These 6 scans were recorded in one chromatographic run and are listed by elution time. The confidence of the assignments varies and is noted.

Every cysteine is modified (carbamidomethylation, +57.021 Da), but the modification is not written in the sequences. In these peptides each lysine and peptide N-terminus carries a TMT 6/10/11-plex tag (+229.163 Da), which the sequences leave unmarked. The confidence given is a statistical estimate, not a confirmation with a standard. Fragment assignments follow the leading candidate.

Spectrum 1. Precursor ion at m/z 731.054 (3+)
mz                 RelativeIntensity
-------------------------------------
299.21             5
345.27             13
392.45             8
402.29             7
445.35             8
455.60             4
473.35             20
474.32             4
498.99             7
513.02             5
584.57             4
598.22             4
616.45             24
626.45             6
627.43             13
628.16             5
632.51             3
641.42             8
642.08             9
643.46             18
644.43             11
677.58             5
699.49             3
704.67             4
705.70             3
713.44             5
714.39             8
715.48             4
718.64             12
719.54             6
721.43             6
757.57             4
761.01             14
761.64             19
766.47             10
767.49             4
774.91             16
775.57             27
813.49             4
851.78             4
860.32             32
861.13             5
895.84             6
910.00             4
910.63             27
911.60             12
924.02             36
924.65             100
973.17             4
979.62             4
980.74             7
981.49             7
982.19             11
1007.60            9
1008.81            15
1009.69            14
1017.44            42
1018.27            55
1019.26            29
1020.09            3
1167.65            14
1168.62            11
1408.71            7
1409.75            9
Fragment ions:
y20++ or b18++	924.02
y18++ or b17++	860.32
y9	910.63
y20+++	616.45
y4 or b3	473.35
y6	643.46
b15++	774.91
y12	1167.65
y3 or b1	345.27
b5	627.43
b14++	718.64
y9 isotope	911.60
y12 isotope	1168.62
b9-NH3	1007.60
b6++	392.45
a3	445.35
b12++	641.42
y15	1408.71
b2	402.29
y6-NH3	626.45
y19++	895.84
b9++	513.02
y10-H2O	979.62
y12++	584.57
y8	813.49
b12-H2O++	632.51
Ranking:
#1 DGAPGRP(ox)GAP(ox)GSPGLP(ox)GQIGR | likely, 70%
#2 anything else | long shot, 30%

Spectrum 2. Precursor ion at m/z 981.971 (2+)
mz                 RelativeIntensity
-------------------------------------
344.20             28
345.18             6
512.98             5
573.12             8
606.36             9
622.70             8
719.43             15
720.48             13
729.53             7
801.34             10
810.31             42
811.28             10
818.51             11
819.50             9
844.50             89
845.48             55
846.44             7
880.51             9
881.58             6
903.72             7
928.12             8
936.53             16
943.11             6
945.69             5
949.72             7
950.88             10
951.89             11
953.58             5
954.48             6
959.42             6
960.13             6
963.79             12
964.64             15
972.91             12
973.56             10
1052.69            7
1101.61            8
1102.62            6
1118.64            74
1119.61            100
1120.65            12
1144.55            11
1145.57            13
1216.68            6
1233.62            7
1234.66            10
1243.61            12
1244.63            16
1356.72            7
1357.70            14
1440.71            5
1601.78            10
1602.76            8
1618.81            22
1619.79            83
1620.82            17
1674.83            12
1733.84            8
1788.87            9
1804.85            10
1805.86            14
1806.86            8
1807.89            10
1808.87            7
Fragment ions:
b5	844.50
y9	1118.64
b5 isotope	845.48
y13++	810.31
b1	344.20
y13	1618.81
y6	719.43
b8	1243.61
y7	818.51
b7	1144.55
y13-NH3	1601.78
y5	606.36
y13-NH3 isotope	1602.76
y9-NH3	1101.61
y10	1233.62
b9	1356.72
y9-NH3 isotope	1102.62
y10-NH3	1216.68
a6	953.58
b10-NH3	1440.71
Ranking:
#1 NPCQDHYVLTSENR at M+1 | very likely, 85%
#2 anything else | long shot, 15%
Theoretical neutral mass: 1960.9264 Da
Explained intensity: 42%
Cleavages seen: 6 of 13
Protein: EGF-containing fibulin-like extracellular matrix protein 1 (Efemp1, Q8BPB5)
Stretches of unproven order: P2-Q4, H6-Y7, T10-R14

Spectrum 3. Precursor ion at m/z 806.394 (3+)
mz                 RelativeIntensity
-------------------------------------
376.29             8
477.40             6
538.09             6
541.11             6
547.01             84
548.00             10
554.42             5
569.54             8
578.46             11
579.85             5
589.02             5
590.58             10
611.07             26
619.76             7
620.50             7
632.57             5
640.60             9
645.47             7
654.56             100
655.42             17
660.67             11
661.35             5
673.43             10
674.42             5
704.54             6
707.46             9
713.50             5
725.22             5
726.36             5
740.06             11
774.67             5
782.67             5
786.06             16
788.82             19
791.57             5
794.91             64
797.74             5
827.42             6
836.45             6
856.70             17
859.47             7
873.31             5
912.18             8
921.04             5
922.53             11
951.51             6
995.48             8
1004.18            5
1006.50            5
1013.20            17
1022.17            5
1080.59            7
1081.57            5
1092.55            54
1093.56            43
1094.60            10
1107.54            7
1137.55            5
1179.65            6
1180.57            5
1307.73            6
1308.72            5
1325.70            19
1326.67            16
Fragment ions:
b11-H2O++	654.56
y10++	547.01
y10	1092.55
y10 isotope	1093.56
b10-H2O++	611.07
b11	1325.70
b11 isotope	1326.67
y17++	922.53
y11++	590.58
b5	673.43
y12++	640.60
b9++	569.54
y9	995.48
b8	1080.59
y11	1179.65
b11-H2O	1307.73
b7	951.51
y7	827.42
b6	836.45
y6	726.36
y15++	791.57
y11 isotope	1180.57
b9	1137.55
b5 isotope	674.42
b8 isotope	1081.57
b11-H2O isotope	1308.72
Ranking:
#1 SVSAVYDEGTSPPATAYDTTR | near certain, 99%
Theoretical neutral mass: 2416.1597 Da
Explained intensity: 57%
Cleavages seen: 11 of 20
Protein: Collagen alpha-1(XII) chain (Col12a1, Q60847)
Stretches of unproven order: S1-A4, P13-A14, A16-R21

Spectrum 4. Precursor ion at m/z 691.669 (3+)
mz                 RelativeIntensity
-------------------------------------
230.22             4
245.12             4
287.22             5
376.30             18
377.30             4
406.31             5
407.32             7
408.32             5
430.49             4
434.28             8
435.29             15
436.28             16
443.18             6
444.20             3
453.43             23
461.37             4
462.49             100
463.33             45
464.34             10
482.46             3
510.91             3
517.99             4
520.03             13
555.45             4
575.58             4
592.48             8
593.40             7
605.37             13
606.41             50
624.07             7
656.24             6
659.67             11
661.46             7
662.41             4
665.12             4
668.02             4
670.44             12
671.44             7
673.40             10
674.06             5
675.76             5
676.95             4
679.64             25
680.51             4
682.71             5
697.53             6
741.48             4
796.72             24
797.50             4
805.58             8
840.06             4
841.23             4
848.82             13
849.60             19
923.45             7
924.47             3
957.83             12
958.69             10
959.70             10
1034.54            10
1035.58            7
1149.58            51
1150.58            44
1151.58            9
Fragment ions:
y6++	462.49
b8	1149.58
y2	463.33
b8 isotope	1150.58
y1	376.30
b13++	848.82
y7++	520.03
y2 isotope	464.34
b7	1034.54
b12++	805.58
y3	592.48
b7 isotope	1035.58
y6	923.45
b10++	697.53
y1 isotope	377.30
b7++	517.99
y8++	555.45
y6 isotope	924.47
Ranking:
#1 IEFDNDADPM(ox)SESK at M+1 | very likely, 85%
#2 IEFDNDADP(ox)MSESK at M+1 | long shot, 10%
The fragments leave the site open.
Theoretical neutral mass: 2070.9821 Da
Explained intensity: 46%
Cleavages seen: 7 of 13
Protein: Integrin alpha-6 (Itga6, Q61739)
Stretches of unproven order: I1-D6, P9-M10

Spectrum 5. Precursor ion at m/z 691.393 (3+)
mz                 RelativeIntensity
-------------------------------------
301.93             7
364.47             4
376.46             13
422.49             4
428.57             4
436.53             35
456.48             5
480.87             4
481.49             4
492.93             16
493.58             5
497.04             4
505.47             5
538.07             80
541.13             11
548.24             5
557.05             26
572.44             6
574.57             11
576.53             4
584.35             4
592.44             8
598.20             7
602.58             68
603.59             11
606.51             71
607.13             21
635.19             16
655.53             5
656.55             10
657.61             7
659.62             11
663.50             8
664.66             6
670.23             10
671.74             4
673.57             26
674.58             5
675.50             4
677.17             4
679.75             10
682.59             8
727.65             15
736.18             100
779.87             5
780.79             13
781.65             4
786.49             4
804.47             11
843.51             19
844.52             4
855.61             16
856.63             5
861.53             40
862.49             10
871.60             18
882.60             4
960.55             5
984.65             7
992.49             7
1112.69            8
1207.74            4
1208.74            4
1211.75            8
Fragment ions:
b12++	736.18
b9++	606.51
y3	602.58
y6	861.53
y10++	673.57
b8++	557.05
y6-H2O	843.51
b10++	635.19
b7++	492.93
b6	855.61
b5	727.65
y1	376.46
y3 isotope	603.59
y5	804.47
y6 isotope	862.49
b4	656.55
b8	1112.69
b9	1211.75
y3++	301.93
b7	984.65
y7	960.55
y2	505.47
b6 isotope	856.63
b2	456.48
y7++	480.87
y5-H2O	786.49
Ranking:
#1 ILSLAQEQVGN(deam)SPEK | near certain, 98%
Theoretical neutral mass: 2071.1567 Da
Explained intensity: 59%
Cleavages seen: 11 of 14
Stretches of unproven order: I1-L2, S3-L4, N11-S12

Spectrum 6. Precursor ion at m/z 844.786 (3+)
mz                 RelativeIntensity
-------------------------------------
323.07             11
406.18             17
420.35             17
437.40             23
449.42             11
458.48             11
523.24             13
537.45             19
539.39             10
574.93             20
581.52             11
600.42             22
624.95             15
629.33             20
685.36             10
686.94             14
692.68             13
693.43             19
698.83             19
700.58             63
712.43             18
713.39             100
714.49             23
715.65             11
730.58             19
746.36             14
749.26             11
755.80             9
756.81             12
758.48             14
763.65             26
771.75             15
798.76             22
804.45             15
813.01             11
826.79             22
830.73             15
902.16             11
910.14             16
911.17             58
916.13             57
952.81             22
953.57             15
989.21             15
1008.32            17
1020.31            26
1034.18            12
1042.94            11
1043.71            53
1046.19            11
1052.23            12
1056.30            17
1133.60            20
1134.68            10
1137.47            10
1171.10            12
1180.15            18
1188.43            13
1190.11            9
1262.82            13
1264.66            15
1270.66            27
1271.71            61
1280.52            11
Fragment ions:
b5	713.39
b11++	700.58
y9	1270.66
y7	1020.31
y6++	437.40
b5 isotope	714.49
b15++	952.81
b4	600.42
y8	1133.60
y4	629.33
b13++	830.73
y5	758.48
b10	1262.82
y10++	692.68
y17++	1052.23
y8 isotope	1134.68
Ranking:
#1 TVGLLPPQNIHIFDEW(kyn)YTR | very likely, 85%
#2 anything else | long shot, 15%
Theoretical neutral mass: 2531.3375 Da
Explained intensity: 33%
Cleavages seen: 10 of 18
Protein: Collagen alpha-1(XII) chain (Col12a1, Q60847)
Stretches of unproven order: T1-V2, G3-L4, P6-N9, W16-R19

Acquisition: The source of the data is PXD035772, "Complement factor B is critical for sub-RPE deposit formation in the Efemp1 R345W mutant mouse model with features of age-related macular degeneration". Sampled organism(s): Mus musculus. Enzymatic digestion was performed using trypsin. Data were collected with CID fragmentation on Orbitrap Fusion Lumos. The fragment scans are low resolution (about ±0.5 m/z).